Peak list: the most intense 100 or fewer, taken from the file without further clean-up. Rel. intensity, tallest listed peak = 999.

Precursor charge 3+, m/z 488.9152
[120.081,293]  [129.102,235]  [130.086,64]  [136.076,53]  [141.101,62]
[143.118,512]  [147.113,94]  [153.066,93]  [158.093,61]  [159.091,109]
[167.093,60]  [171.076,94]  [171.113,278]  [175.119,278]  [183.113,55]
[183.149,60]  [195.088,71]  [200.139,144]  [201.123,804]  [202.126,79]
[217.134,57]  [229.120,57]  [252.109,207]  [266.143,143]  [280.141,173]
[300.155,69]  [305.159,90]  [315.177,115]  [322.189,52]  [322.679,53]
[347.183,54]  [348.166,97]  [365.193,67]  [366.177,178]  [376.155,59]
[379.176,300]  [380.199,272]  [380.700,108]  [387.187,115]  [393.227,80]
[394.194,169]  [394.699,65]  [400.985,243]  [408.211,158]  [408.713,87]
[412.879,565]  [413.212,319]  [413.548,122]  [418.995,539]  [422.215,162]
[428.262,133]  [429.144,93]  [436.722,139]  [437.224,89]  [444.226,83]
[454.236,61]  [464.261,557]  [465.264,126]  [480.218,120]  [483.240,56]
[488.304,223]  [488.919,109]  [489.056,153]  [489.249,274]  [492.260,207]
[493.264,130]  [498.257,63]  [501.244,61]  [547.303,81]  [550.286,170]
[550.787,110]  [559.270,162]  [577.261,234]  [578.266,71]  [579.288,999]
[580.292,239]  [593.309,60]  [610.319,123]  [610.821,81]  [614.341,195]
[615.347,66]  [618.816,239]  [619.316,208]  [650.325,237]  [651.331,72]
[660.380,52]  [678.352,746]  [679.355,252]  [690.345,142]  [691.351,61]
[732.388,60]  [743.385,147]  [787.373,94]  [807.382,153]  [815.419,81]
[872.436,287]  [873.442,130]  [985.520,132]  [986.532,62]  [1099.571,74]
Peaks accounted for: y1 = 175.119 | y2 = 322.189 | y3 = 393.227 | y4 = 464.261 | y5 = 579.288 | y6 = 678.352 | y7 = 815.419 | y7++ = 408.211 | y8 = 872.436 | y8++ = 436.722 | y9 = 985.520 | y10 = 1099.571 | y10++ = 550.286 | y11++ = 618.816 | y11+++ = 412.879 | b2 = 229.120 | b3 = 366.177 | b4 = 480.218 | b5 = 593.309 | b6 = 650.325 | b7++ = 394.194 | b9++ = 501.244 | y1-NH3 = 158.093 | y2-NH3 = 305.159 | b3-H2O = 348.166 | a2 = 201.123 | precursor-NH3+++ = 483.240 | precursor+++ = 488.919 | int(IG-CO) = 143.118 | int(GH-CO) = 167.093 | int(IG) = 171.113 | int(GH) = 195.088 | int(HN) = 252.109 | int(IHN) = 365.193 | int(HNIG) = 422.215 | imm. F = 120.081 | a2 iso1 = 202.126 | b7++ iso1 = 394.699 | y7++ iso1 = 408.713 | y11+++ iso1 = 413.212 | y11+++ iso2 = 413.548 | y8++ iso1 = 437.224 | y4 iso1 = 465.264 | y10++ iso1 = 550.787 | y5 iso1 = 580.292 | y11++ iso1 = 619.316 | b6 iso1 = 651.331 | y6 iso1 = 679.355 | y8 iso1 = 873.442 | y9 iso1 = 986.532
Candidates:
* DIHNIGHVDAAFR | confident
Chemical formula: C64H97N21O19; Calculated mass: 1463.7270 Da; Precursor mass error: -2.2 ppm; Bonds covered: 11 of 12; Residues the ladder does not order: D1-I2

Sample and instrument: This sample is of Dicentrarchus labrax origin. The sample: material: blood serum. Proteolysis was carried out with trypsin. Note that the instrument was Orbitrap Exploris 480.